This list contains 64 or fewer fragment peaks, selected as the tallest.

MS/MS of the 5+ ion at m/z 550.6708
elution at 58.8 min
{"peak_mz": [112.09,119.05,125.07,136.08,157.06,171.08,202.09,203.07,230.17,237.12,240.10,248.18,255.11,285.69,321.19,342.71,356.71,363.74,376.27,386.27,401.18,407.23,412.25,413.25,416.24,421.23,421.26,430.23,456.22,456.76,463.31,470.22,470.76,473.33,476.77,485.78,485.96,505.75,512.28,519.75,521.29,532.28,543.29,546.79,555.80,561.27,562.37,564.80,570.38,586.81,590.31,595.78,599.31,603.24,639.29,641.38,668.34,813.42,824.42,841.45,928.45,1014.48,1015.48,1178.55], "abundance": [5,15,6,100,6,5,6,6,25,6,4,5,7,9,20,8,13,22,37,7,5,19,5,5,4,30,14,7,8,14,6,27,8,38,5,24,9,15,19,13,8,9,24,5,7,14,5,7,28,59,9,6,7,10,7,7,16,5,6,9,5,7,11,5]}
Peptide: (tmt)-RWS(ph)AEVTSSTYSDEDRPPK(tmt) (prob. 99%)
Mods: a TMT 6/10/11-plex tag on the N-terminus, phosphorylation on S3 and a TMT 6/10/11-plex tag on K19; Molecular formula: C110[13C]8H184N29[15N]2O42P; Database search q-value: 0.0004; Protein's organism: Homo sapiens; Measured neutral mass: 2748.318 Da
Identified fragments: 112.09 -> immonium R-NH3 | 136.08 -> immonium Y | 203.07 -> internal-SD | 230.17 -> tag ion | 285.69 -> y3++ | 321.19 -> b3-H3PO4++ | 356.71 -> b4-H3PO4++ | 363.74 -> y4++ | 376.27 -> y1 | 386.27 -> b1 | 401.18 -> internal-EDR | 412.25 -> y5-H2O++ | 421.23 -> b5-H3PO4++ | 421.26 -> y5++ | 470.22 -> b5++ | 470.76 -> b6-H3PO4++ | 473.33 -> y2 | 476.77 -> y6-H2O++ | 485.78 -> y6++ | 519.75 -> b6++ | 521.29 -> b7-H3PO4++ | 543.29 -> y7++ | 561.27 -> b7-H2O++ | 564.80 -> b8-H3PO4++ | 570.38 -> y3 | 586.81 -> y8++ | 641.38 -> b3-H3PO4 | 668.34 -> y9++ | 841.45 -> b5-H3PO4

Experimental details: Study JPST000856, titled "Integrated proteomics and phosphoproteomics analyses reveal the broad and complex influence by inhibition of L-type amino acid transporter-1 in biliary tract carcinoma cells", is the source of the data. Sample species: Homo sapiens. Recorded for this sample: strain: KKU-213; material: biliary tract cancer cells; extract: IMAC phosphopeptide enrichment. The protease used was trypsin. Acquisition instrument: Q Exactive.